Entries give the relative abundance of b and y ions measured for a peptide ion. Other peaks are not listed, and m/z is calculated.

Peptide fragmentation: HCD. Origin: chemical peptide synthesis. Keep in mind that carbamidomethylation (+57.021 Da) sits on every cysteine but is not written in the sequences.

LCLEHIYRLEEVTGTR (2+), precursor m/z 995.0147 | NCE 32
1555.794 / 10 b12
1456.725 / 30 b11
1327.683 / 15 b10
1085.556 / 9 b8
938.473 / 7 y15^2
929.455 / 7 b7
904.473 / 19 y8
858.457 / 16 y14^2
857.435 / 7 b14^2
828.924 / 7 b13^2
801.915 / 6 y13^2
791.389 / 7 y7
778.401 / 13 b12^2
766.392 / 19 b6
737.394 / 100 y12^2
728.866 / 39 b11^2
664.345 / 9 b10^2
662.347 / 28 y6
653.308 / 43 b5
533.304 / 39 y5
516.249 / 6 b4
434.236 / 13 y4
387.206 / 6 b3
333.188 / 9 y3
274.122 / 30 b2
175.119 / 51 y1

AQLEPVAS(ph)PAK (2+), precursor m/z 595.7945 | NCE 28
991.486 / 61 y9
878.402 / 16 y8
749.359 / 100 y7
539.282 / 8 b5
442.230 / 16 b4
375.183 / 5 y7^2
315.203 / 7 y3
313.187 / 27 b3
200.103 / 78 b2
147.113 / 28 y1

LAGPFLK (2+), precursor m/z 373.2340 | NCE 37
632.377 / 39 y6
599.355 / 4 b6
561.340 / 45 y5
504.318 / 37 y4
486.271 / 10 b5
407.265 / 23 y3
260.197 / 100 y2
252.663 / 8 y4^2
242.150 / 6 b3
185.128 / 35 b2
147.113 / 62 y1

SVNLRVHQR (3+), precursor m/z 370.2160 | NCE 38
570.336 / 1 b5
539.305 / 36 y4
511.304 / 11 y8^2
461.770 / 62 y7^2
440.236 / 28 y3
414.235 / 1 b4
404.749 / 14 y6^2
348.207 / 6 y5^2
303.178 / 22 y2
270.156 / 2 y4^2
220.622 / 6 y3^2
187.108 / 9 b2
175.119 / 100 y1

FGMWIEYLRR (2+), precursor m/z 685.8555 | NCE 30
1196.592 / 38 b9
1035.573 / 13 y7
849.494 / 16 y6
764.344 / 5 b6
736.410 / 26 y5
635.301 / 17 b5
612.321 / 24 y9^2
607.367 / 27 y4
583.811 / 30 y8^2
522.217 / 27 b4
518.290 / 30 y7^2
425.251 / 6 y6^2
336.138 / 22 b3
205.097 / 19 b2
175.119 / 100 y1

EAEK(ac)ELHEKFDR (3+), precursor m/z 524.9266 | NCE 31
1073.537 / 5 y8
944.495 / 7 y7
831.411 / 15 y6
722.365 / 18 y11^2
694.352 / 26 y5
686.846 / 63 y10^2
622.325 / 100 y9^2
565.309 / 20 y4
537.272 / 83 y8^2
472.751 / 50 y7^2
437.214 / 16 y3
416.209 / 53 y6^2
347.680 / 5 y5^2
290.146 / 4 y2
283.158 / 3 y4^2
201.087 / 8 b2
175.119 / 20 y1

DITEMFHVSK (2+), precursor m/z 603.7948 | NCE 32
1060.477 / 2 b9
978.471 / 100 y8
973.445 / 3 b8
877.424 / 36 y7
874.376 / 5 b7
748.381 / 53 y6
737.317 / 2 b6
617.341 / 32 y5
590.249 / 3 b5
546.281 / 2 y9^2
489.739 / 33 y8^2
470.272 / 30 y4
459.209 / 7 b4
439.215 / 3 y7^2
374.694 / 3 y6^2
333.213 / 16 y3
330.166 / 13 b3
234.145 / 24 y2
229.118 / 51 b2
147.113 / 10 y1